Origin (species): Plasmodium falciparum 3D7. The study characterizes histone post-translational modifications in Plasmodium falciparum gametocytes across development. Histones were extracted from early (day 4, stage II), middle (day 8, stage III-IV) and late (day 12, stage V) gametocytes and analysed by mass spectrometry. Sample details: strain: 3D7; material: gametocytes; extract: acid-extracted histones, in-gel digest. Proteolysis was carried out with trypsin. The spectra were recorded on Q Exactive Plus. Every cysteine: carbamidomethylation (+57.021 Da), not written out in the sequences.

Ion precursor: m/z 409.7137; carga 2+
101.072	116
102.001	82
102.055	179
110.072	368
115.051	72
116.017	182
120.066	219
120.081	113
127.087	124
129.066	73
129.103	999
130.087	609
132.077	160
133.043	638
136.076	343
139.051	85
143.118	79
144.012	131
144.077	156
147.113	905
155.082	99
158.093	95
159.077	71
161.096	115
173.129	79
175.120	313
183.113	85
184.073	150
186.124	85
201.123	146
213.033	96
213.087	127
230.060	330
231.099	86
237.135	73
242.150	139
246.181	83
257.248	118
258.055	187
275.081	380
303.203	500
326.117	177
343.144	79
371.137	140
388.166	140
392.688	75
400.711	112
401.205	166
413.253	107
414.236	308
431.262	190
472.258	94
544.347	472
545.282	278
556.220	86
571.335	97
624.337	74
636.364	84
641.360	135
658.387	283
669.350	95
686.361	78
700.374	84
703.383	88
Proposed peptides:
1) CNLQGVK [0.99]
Modified residues: only the fixed ones | Protein: Dihydroorotase, putative (PF3D7_1472900, Q8IKA9) | Species: Plasmodium falciparum | Observed mass: 817.413 Da
What each peak is:
m/z 129.10: y1-H2O+
m/z 147.11: y1+
m/z 133.04: a1+
m/z 130.09: y1-NH3+
m/z 303.20: y3+
m/z 544.35: y5+
m/z 275.08: b2+
m/z 414.24: y4-NH3+
m/z 658.39: y6+
m/z 431.26: y4+
m/z 258.06: b2-NH3+
m/z 401.21: precursor-NH3++
m/z 371.14: b3-NH3+
m/z 388.17: b3+
m/z 242.15: internal-LQ
m/z 641.36: y6-NH3+
m/z 101.07: imm(Q)
m/z 400.71: precursor-H2O++
m/z 413.25: y4-H2O+
m/z 556.22: b5-NH3+
m/z 246.18: y2+